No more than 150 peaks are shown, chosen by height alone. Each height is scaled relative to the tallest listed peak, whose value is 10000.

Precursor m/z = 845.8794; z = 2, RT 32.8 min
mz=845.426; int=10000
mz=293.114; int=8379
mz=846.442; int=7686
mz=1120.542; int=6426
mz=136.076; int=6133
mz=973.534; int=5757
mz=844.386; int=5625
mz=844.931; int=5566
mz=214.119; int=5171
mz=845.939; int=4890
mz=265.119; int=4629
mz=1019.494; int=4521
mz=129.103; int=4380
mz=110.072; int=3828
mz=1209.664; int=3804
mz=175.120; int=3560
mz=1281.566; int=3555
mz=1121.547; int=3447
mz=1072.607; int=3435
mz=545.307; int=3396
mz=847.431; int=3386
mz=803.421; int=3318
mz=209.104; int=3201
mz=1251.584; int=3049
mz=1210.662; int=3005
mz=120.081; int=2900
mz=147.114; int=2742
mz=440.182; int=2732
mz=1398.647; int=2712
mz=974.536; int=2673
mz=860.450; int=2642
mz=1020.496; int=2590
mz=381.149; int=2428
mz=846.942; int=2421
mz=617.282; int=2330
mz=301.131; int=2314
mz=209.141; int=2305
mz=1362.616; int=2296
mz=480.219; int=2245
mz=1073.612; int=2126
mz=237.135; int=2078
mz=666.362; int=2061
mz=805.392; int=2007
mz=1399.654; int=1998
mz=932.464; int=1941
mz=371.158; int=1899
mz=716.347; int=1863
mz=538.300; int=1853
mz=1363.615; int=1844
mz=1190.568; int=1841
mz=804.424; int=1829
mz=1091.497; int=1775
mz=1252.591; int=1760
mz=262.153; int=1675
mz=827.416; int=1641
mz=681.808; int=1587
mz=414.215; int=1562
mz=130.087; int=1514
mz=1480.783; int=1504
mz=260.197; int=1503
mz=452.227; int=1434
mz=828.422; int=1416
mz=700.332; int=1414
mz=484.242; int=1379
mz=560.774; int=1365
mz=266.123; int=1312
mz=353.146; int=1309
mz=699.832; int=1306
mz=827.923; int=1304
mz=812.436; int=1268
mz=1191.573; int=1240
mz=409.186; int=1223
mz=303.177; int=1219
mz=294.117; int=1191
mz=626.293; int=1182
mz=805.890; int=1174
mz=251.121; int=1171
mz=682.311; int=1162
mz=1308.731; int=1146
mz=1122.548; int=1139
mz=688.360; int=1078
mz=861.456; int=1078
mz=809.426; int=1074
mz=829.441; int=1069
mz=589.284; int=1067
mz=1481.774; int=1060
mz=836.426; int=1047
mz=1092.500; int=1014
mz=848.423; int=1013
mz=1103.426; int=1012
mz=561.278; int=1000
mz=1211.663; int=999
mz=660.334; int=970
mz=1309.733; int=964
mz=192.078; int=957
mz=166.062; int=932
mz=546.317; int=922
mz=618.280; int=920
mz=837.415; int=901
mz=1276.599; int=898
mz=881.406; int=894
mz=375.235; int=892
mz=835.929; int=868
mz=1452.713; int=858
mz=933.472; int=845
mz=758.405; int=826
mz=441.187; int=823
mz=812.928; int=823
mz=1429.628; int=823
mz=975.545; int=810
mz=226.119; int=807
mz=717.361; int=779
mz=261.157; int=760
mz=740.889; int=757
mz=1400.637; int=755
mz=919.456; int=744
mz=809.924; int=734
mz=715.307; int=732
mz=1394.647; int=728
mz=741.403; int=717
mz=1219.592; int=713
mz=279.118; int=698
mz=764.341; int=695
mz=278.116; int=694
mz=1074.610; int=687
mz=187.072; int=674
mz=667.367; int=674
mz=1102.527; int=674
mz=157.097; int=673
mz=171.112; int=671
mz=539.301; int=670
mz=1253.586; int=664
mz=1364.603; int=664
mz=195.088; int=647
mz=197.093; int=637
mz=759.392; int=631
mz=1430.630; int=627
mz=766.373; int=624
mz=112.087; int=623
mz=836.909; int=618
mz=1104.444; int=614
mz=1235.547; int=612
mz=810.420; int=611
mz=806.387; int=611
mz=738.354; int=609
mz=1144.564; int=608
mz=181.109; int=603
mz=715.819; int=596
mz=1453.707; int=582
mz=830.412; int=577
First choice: YEFMTSEHQYISR [99%]
Modifications: none; Chemical formula: C75H107N19O24S; Monoisotopic mass: 1689.7457 Da; Precursor mass error: -0.9 ppm; Bond coverage: 12 of 12; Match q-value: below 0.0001
Assigned peaks:
110.072  imm H
112.087  imm R-NH3
120.081  imm F
136.076  imm Y
175.120  y1
262.153  y2
265.119  a2
266.123  a2 M+1
293.114  b2
294.117  b2 M+1
375.235  y3
440.182  b3
441.187  b3 M+1
538.300  y4
539.301  y4 M+1
560.774  y9^2+
561.278  y9^2+ M+1
617.282  y10-H2O^2+
626.293  y10^2+
666.362  y5
667.367  y5 M+1
699.832  y11^2+
700.332  y11^2+ M+1
715.307  b11^2+
764.341  y12^2+
803.421  y6
804.424  y6 M+1
932.464  y7
933.472  y7 M+1
1019.494  y8
1020.496  y8 M+1
1102.527  y9-H2O
1120.542  y9
1121.547  y9 M+1
1122.548  y9 M+2
1251.584  y10
1252.591  y10 M+1
1253.586  y10 M+2
1398.647  y11
1399.654  y11 M+1
1429.628  b11
1430.630  b11 M+1

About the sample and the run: enzyme=trypsin. Acquired with HCD fragmentation.